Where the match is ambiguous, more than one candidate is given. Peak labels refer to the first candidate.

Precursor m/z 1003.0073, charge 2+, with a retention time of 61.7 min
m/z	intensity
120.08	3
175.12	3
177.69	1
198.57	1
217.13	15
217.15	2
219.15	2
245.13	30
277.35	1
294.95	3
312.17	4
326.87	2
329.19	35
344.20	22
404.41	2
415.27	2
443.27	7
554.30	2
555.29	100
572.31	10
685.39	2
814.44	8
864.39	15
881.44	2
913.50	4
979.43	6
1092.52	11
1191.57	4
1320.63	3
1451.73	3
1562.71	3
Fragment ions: 175.12 y1; 329.19 y3; 555.29 y5; 864.39 y8; 979.43 y9; 1092.52 y10; 1191.57 y11; 1320.63 y12; 245.13 b2; 344.20 b3; 443.27 b4; 572.31 b5; 685.39 b6; 814.44 b7; 913.50 b8; 312.17 y3-NH3; 554.30 b5-H2O; 217.13 a2; 415.27 a4; 120.08 F immonium
Candidate: PFVVELEVLDGHDPEPGR, high
Chemical formula: C90H137N23O29; Calculated monoisotopic mass: 2003.9953 Da; Cleavages seen: 12 of 17; Protein match: Peroxisomal succinyl-coenzyme A thioesterase (ACOT4, Q8N9L9); Position in protein: 101-118; Taxon: Homo sapiens; Precursor neutral mass: 2004.000 Da

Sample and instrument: Organism(s): Homo sapiens. The method of fragmentation was HCD.